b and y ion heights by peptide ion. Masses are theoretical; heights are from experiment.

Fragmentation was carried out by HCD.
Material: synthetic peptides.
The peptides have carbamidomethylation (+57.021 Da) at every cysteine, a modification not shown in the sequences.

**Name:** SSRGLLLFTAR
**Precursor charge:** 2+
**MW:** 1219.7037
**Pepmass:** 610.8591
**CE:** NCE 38
m/z & Intensity & ion \\
175.119 & 100 & y1 \\
890.546 & 52 & y8 \\
720.440 & 35 & y6 \\
727.446 & 34 & b7 \\
607.356 & 34 & y5 \\
874.515 & 22 & b8 \\
614.362 & 21 & b6 \\
246.156 & 17 & y2 \\
494.272 & 17 & y4 \\
331.172 & 14 & b3 \\
833.524 & 11 & y7 \\
347.204 & 11 & y3 \\
175.071 & 8 & b2 \\
1046.599 & 4 & b10 \\
523.827 & 4 & y9^2 \\
975.562 & 3 & b9 \\
488.285 & 3 & b9^2 \\

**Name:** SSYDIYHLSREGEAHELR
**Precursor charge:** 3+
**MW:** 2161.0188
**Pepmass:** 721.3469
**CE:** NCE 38
m/z & Intensity & ion \\
175.119 & 100 & y1 \\
798.898 & 97 & y13^2 \\
717.366 & 62 & y12^2 \\
912.953 & 61 & y15^2 \\
288.203 & 55 & y2 \\
855.440 & 54 & y14^2 \\
648.836 & 48 & y11^2 \\
453.162 & 32 & b4 \\
592.294 & 22 & y10^2 \\
625.342 & 22 & y5 \\
994.485 & 21 & y16^2 \\
175.071 & 21 & b2 \\
940.448 & 19 & y8 \\
754.384 & 10 & y6 \\
277.656 & 9 & y4^2 \\

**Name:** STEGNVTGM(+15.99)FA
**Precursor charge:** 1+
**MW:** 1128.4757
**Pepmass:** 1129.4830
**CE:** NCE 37
m/z & Intensity & ion \\
237.123 & 100 & y2 \\
384.159 & 61 & y3 \\
489.194 & 54 & b5 \\
588.262 & 44 & b6 \\
189.087 & 42 & b2 \\
375.151 & 27 & b4 \\
318.130 & 22 & b3 \\

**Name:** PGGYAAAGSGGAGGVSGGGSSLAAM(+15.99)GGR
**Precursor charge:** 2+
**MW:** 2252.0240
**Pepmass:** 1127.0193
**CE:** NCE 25
m/z & Intensity & ion \\
517.241 & 100 & b6 \\
588.278 & 98 & b7 \\
1123.516 & 74 & y13 \\
446.203 & 72 & b5 \\
1665.761 & 55 & y21 \\
1130.522 & 55 & b15 \\
507.234 & 54 & y5 \\
1336.627 & 52 & y16 \\
917.411 & 45 & b12 \\
375.166 & 45 & b4 \\
1036.484 & 42 & y12 \\
578.271 & 42 & y6 \\
289.162 & 40 & y3 \\
1521.707 & 37 & y19 \\
732.331 & 36 & b9 \\
436.197 & 30 & y4 \\
1736.798 & 27 & y22 \\
645.299 & 26 & b8 \\
1217.555 & 22 & b16 \\
1608.740 & 19 & y20 \\
1464.686 & 19 & y18 \\
1807.835 & 17 & y23 \\
778.388 & 17 & y8 \\
979.463 & 17 & y11 \\
1279.606 & 16 & y15 \\
212.103 & 16 & b3 \\
974.433 & 15 & b13 \\
922.441 & 14 & y10 \\
175.119 & 13 & y1 \\
789.353 & 13 & b10 \\
846.374 & 13 & b11 \\
1031.454 & 13 & b14 \\
691.356 & 12 & y7 \\
1222.584 & 12 & y14 \\
1049.982 & 12 & y26^2 \\
1407.665 & 12 & y17 \\
232.140 & 10 & y2 \\
865.420 & 8 & y9 \\
1746.804 & 8 & b23 \\
1274.576 & 8 & b17 \\
1475.651 & 7 & b20 \\
868.903 & 6 & y22^2 \\
939.940 & 6 & y24^2 \\
904.421 & 5 & y23^2 \\
1078.493 & 5 & y27^2 \\

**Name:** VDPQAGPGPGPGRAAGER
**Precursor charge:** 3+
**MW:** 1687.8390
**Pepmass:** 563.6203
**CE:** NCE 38
m/z & Intensity & ion \\
625.323 & 100 & y14^2 \\
589.805 & 63 & y13^2 \\
561.294 & 31 & y12^2 \\
737.879 & 28 & y16^2 \\
689.353 & 28 & y15^2 \\
175.119 & 23 & y1 \\
484.257 & 9 & y10^2 \\
181.095 & 8 & y3^2 \\
512.768 & 8 & y11^2 \\
312.155 & 4 & b3 \\
215.103 & 3 & b2 \\

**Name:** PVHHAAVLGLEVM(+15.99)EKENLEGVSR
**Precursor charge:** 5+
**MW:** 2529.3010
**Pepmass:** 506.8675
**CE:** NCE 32
m/z & Intensity & ion \\
418.241 & 100 & y4 \\
441.751 & 51 & b9^2 \\
547.283 & 37 & y5 \\
262.151 & 24 & y2 \\
882.494 & 23 & b9 \\
712.389 & 23 & b7 \\
307.164 & 17 & b6^2 \\
613.320 & 17 & b6 \\
562.814 & 17 & b11^2 \\
654.317 & 16 & y11^2 \\
356.698 & 15 & b7^2 \\
498.293 & 12 & b10^2 \\
175.119 & 12 & y1 \\
413.240 & 11 & b8^2 \\
825.473 & 7 & b8 \\
361.219 & 7 & y3 \\
516.278 & 6 & y9^2 \\
935.978 & 5 & b17^2 \\
542.283 & 5 & b5 \\
903.453 & 5 & y8 \\
878.956 & 5 & b16^2 \\
703.851 & 5 & y12^2 \\
271.645 & 4 & b5^2 \\
774.410 & 4 & y7 \\
334.187 & 4 & b3 \\
471.246 & 4 & b4 \\
995.578 & 4 & b10 \\
660.367 & 4 & y6 \\
580.799 & 4 & y10^2 \\
750.387 & 3 & b14^2 \\
197.128 & 3 & b2 \\
612.348 & 3 & b12^2 \\
543.292 & 3 & b15^3 \\
814.435 & 2 & b15^2 \\
236.127 & 2 & b4^2 \\
1124.621 & 2 & b11 \\
685.866 & 2 & b13^2 \\
469.570 & 2 & y12^3 \\
1031.548 & 2 & y9 \\
209.624 & 2 & y4^2 \\
586.307 & 2 & b16^3 \\
687.361 & 1 & y19^3 \\
569.286 & 1 & y15^3 \\
768.372 & 1 & y13^2 \\
1160.591 & 1 & y10 \\
853.425 & 1 & y15^2 \\
181.113 & 1 & y3^2 \\

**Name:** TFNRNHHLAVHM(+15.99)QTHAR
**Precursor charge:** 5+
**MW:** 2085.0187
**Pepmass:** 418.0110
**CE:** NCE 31
m/z & Intensity & ion \\
175.119 & 100 & y1 \\
484.263 & 91 & y4 \\
246.156 & 72 & y2 \\
383.215 & 62 & y3 \\
612.321 & 53 & y5 \\
454.218 & 53 & b7^2 \\
546.278 & 50 & b9^2 \\
770.369 & 43 & b6 \\
448.711 & 30 & y7^2 \\
510.760 & 27 & b8^2 \\
192.111 & 25 & y3^2 \\
492.242 & 20 & b12^3 \\
590.306 & 19 & y10^2 \\
595.812 & 18 & b10^2 \\
633.310 & 18 & b5 \\
242.635 & 15 & y4^2 \\
380.182 & 15 & y6^2 \\
533.764 & 14 & y9^2 \\
523.260 & 13 & y13^3 \\
443.230 & 13 & b11^3 \\
575.294 & 13 & y14^3 \\

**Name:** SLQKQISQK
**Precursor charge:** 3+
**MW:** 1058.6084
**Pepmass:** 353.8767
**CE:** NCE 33
m/z & Intensity & ion \\
147.113 & 100 & y1 \\
362.203 & 75 & y3 \\
201.123 & 30 & b2 \\
475.287 & 21 & y4 \\
603.346 & 21 & y5 \\
585.336 & 19 & b5 \\
329.182 & 12 & b3 \\
731.441 & 12 & y6 \\
275.171 & 11 & y2 \\
457.277 & 10 & b4 \\
366.224 & 10 & y6^2 \\